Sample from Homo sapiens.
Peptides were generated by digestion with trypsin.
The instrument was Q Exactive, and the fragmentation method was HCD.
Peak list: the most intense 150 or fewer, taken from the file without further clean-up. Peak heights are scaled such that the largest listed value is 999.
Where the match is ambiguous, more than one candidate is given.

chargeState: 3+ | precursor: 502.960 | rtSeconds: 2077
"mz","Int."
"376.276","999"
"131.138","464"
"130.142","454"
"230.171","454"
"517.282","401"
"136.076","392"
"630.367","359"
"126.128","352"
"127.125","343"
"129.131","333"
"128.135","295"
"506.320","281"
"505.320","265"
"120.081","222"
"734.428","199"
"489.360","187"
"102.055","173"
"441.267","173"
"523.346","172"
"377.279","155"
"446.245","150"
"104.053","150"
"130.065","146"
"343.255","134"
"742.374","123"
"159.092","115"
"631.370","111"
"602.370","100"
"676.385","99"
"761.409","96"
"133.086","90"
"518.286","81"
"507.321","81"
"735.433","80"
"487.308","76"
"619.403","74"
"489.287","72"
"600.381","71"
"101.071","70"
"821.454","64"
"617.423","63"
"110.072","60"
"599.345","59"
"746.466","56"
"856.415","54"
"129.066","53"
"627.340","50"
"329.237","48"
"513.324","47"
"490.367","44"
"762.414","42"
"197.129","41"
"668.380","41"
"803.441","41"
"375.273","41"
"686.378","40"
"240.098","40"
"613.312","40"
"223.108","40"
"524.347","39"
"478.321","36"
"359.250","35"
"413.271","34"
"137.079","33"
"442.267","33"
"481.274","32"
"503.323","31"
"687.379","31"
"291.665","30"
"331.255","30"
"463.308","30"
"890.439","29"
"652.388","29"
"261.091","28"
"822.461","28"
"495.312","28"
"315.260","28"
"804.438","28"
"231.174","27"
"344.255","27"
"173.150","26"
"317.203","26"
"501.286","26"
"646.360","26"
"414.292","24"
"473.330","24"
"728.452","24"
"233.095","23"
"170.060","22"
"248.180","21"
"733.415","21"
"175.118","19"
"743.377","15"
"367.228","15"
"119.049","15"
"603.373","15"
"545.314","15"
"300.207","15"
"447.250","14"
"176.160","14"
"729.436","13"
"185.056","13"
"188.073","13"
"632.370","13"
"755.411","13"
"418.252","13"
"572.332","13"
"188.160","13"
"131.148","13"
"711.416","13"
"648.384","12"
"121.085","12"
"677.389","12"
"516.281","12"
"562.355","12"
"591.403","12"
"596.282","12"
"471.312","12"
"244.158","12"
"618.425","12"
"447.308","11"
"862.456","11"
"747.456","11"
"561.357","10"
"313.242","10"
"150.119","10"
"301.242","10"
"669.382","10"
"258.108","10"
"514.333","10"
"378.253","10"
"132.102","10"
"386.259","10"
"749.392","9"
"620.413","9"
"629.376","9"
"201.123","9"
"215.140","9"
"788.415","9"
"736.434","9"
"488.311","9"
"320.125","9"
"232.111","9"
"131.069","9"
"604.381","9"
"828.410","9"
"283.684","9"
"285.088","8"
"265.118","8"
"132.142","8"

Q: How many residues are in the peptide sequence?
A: Peptide length = 9 residues.

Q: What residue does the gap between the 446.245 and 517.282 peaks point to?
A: The gap comes to 71.037. The residue that fits is alanine (A), residue mass 71.037.

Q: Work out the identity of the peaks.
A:
y1	376.276
y2	489.360
y3	617.423
y4	746.466
b1	317.203
b2	446.245
b3	517.282
b4	630.367
b5	761.409
y1-NH3	359.250
y4-H2O	728.452
y4-NH3	729.436
a2	418.252
a3	489.287
a4	602.370
a5	733.415
immonium Q	101.071
immonium E	102.055
immonium M	104.053
cleaved tag	230.171
reporter	126.128
reporter	127.125
reporter	128.135
reporter	129.131
reporter	130.142
reporter	131.138
reporter	131.148
reporter isotope	132.142
cleaved tag isotope	231.174
y1 isotope	377.279
b2 isotope	447.250
y2 isotope	490.367
b3 isotope	518.286
a4 isotope	603.373
a4 2nd isotope	604.381
y3 isotope	618.425
b4 isotope	631.370
b4 2nd isotope	632.370
b5 isotope	762.414

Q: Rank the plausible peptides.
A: (tmt)-SEAIMEQLK(tmt)
Posterior probability: 0.99
Competing matches: none

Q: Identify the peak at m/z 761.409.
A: The signal at m/z 761.409 is annotated b5: the first 5 residues (SEAIM), charge 1+.

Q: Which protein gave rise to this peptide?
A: Inhibitor of nuclear factor kappa-B kinase-interacting protein (IKBIP, Q70UQ0), residues 103 to 111.

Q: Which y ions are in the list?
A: y1, y2, y3 and y4.

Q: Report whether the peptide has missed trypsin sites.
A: No site was missed.